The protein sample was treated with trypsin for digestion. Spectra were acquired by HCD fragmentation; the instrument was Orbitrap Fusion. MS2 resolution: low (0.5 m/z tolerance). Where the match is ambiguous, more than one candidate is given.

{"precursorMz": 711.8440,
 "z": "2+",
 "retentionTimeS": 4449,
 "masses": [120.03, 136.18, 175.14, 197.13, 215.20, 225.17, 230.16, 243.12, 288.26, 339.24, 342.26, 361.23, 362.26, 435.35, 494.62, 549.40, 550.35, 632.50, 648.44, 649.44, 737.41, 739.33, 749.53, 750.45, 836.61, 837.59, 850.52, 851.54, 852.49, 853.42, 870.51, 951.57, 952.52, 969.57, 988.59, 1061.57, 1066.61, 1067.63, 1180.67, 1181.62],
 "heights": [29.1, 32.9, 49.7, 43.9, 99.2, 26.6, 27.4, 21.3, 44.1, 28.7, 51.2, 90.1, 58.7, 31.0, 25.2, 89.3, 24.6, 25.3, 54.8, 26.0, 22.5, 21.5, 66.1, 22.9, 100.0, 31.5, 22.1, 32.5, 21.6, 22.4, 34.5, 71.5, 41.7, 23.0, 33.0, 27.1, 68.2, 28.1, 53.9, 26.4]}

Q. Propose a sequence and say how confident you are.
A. ELNDDSTVNFLR - 99%

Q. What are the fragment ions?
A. imm. F (120.03); y1 (175.14); a2 (215.20); b2-H2O (225.17); b2 (243.12); y2 (288.26); b3-H2O (339.24); y3 (435.35); y4 (549.40); y4 iso1 (550.35); y5 (648.44); y5 iso1 (649.44); y6 (749.53); y6 iso1 (750.45); y7 (836.61); y7 iso1 (837.59); y8 (951.57); y8 iso1 (952.52); b9 (988.59); y9 (1066.61); y9 iso1 (1067.63); y10 (1180.67); y10 iso1 (1181.62)

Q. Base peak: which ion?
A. The signal at m/z 836.61 corresponds to y7, namely the last 7 residues (STVNFLR), charge 1+.

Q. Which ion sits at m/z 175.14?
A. m/z 175.14: y1, the last residue (R), charge 1+.